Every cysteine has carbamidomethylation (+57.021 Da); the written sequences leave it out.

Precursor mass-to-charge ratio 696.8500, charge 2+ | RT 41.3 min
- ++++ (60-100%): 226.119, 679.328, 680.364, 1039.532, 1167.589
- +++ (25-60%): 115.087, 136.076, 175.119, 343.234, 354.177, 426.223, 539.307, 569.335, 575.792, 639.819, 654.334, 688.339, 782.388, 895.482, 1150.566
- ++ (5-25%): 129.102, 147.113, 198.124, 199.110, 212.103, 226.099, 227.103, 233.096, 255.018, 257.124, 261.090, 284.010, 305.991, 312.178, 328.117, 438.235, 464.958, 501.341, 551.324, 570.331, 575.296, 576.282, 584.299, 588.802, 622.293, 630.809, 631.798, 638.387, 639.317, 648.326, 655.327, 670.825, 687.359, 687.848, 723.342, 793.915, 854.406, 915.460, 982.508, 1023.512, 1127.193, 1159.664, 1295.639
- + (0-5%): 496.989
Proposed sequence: PQQGSIQDINHR
Match probability: 90%
Modifications: none | From protein: Interleukin-36 alpha (IL36A, Q9UHA7) | Order not fixed by the main ion series: none
Peak annotations: 175.12 [y1], 312.18 [y2], 426.22 [y3], 539.31 [y4], 654.33 [y5], 782.39 [y6], 895.48 [y7], 982.51 [y8], 1039.53 [y9], 1167.59 [y10], 584.30 [y10^2+], 1295.64 [y11], 648.33 [y11^2+], 226.12 [b2], 354.18 [b3], 854.41 [b8], 1150.57 [y10-NH3], 575.30 [y10-H2O^2+], 575.79 [y10-NH3^2+], 639.32 [y11-H2O^2+], 639.82 [y11-NH3^2+], 198.12 [a2], 687.85 [precursor-H2O^2+], 688.34 [precursor-NH3^2+], 257.12 [internal QQ]

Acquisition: Source species: Homo sapiens. Fragmentation was carried out by HCD.